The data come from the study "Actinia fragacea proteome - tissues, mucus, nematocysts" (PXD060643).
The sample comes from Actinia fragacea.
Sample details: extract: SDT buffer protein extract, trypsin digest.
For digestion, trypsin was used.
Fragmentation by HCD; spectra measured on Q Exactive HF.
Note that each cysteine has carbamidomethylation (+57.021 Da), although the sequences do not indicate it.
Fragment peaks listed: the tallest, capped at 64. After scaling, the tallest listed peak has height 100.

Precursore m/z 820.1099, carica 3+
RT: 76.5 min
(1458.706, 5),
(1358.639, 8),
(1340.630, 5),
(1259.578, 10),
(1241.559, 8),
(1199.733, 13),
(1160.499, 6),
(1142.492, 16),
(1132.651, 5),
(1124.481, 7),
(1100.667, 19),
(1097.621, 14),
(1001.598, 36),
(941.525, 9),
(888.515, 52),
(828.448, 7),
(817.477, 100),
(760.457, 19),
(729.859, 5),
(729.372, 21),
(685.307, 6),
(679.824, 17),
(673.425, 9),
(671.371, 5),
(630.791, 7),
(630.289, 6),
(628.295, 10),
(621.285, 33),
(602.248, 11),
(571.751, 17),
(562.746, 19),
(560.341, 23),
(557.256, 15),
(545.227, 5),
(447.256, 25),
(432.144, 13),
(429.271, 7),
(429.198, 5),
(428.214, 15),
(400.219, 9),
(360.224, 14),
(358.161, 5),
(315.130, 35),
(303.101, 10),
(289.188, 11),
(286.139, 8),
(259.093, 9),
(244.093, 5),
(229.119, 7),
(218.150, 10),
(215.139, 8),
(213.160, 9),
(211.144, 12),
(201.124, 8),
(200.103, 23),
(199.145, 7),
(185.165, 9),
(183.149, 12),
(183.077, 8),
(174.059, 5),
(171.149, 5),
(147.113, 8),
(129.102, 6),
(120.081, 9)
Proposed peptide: AQDIEAGDGTTTVVVIAGSLLSAAAK
Estimated probability: 99%
Mass error: +4.7 ppm
Matched intensity: 66%
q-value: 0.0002
Observed mass: 2457.308 Da
Assigned peaks: y9 = 817.477, y10 = 888.515, y11 = 1001.598, b3 = 315.130, y5 = 447.256, b2 = 200.103, y6 = 560.341, y8 = 760.457, y12 = 1100.667, b12-H2O = 1142.492, b5 = 557.256, b4 = 428.214, y4 = 360.224, y13 = 1199.733, y3 = 289.188, b13 = 1259.578, b6 = 628.295, y2 = 218.150, internal VI-CO = 185.165, a4 = 400.219, y7 = 673.425, internal VI = 213.160, b2-NH3 = 183.077, y2-NH3 = 201.124, y1 = 147.113, b13-H2O = 1241.559, b14 = 1358.639, internal VV = 199.145, internal DI = 229.119, y1-H2O = 129.102, b12 = 1160.499, internal VV-CO = 171.149, internal DIE = 358.161, internal QD = 244.093, b14-H2O = 1340.630, internal DIEA = 429.198